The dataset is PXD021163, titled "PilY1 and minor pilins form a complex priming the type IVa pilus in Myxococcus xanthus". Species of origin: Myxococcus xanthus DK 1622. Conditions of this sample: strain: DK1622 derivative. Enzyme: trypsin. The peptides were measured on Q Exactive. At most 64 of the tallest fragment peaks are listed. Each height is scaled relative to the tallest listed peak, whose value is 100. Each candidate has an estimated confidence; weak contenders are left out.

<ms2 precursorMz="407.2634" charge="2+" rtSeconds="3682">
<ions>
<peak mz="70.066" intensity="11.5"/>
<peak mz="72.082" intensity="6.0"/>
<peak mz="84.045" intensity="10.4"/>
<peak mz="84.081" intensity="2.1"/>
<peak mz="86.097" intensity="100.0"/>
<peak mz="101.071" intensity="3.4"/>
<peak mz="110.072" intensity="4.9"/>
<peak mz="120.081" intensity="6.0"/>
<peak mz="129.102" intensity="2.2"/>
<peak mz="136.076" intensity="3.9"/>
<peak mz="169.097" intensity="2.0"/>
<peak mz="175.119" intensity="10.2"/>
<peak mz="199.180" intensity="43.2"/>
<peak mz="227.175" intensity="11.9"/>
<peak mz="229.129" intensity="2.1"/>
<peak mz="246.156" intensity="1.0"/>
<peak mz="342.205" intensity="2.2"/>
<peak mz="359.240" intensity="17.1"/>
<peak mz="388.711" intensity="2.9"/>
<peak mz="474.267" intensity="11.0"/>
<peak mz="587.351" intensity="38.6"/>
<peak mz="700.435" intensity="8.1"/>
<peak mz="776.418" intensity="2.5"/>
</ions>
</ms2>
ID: LLLDLAR
ID confidence: 0.95
Alternative assignments: none in contention
Chemical formula: C37H68N10O10; Calculated mass: 812.5120 Da; Precursor mass error: +0.3 ppm; Explained intensity: 81%; Bonds covered: 6 of 6; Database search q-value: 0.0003; Protein's organism: Myxococcus xanthus; Residues the ladder does not order: none
Assignments:
- 175.119: y1
- 246.156: y2
- 359.240: y3
- 474.267: y4
- 587.351: y5
- 700.435: y6
- 227.175: b2
- 229.129: y2-NH3
- 342.205: y6-NH3(2+)
- 199.180: a2
- 86.097: immonium L/I